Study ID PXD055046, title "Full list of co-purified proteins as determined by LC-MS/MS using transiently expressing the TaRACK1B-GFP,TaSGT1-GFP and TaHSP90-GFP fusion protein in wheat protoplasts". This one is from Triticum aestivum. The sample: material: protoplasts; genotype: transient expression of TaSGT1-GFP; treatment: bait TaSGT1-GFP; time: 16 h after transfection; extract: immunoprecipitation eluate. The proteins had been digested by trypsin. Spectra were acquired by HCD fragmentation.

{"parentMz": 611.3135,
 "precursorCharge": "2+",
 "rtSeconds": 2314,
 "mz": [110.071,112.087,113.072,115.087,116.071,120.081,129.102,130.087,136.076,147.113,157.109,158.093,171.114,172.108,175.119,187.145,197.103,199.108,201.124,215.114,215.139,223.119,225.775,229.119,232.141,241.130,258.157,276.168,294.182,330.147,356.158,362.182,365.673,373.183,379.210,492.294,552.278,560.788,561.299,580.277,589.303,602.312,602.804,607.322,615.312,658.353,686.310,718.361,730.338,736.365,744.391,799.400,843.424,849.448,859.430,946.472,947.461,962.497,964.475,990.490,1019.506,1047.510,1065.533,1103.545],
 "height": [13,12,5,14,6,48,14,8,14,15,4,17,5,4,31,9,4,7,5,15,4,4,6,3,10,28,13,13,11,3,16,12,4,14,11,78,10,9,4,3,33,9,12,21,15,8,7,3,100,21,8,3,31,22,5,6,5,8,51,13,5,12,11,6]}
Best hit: TRDLEDLFGR, probability 0.99
Theoretical neutral mass: 1220.6149 Da | Cleavages seen: 9 of 9 | Neutral mass: 1220.612 Da | Order not shown by the fragments: none
Peak labels: 112.087 (R-NH3 immonium), 120.081 (F immonium), 157.109 (y1-H2O+), 158.093 (y1-NH3+), 175.119 (y1+), 201.124 (int DL-CO), 215.114 (y2-NH3+), 229.119 (int DL), 232.141 (y2+), 241.130 (b2-NH3+), 258.157 (b2+), 356.158 (b3-NH3+), 362.182 (y3-NH3+), 365.673 (b6++), 373.183 (b3+), 379.210 (y3+), 492.294 (y4+), 552.278 (y9-NH3++), 560.788 (y9++), 602.312 (prec-H2O++), 602.804 (prec-NH3++), 607.322 (y5+), 615.312 (b5+), 730.338 (b6+), 736.365 (y6+), 843.424 (b7+), 849.448 (y7+), 946.472 (y8-H2O+), 962.497 (a8+), 964.475 (y8+), 990.490 (b8+), 1047.510 (b9+), 1103.545 (y9-NH3+)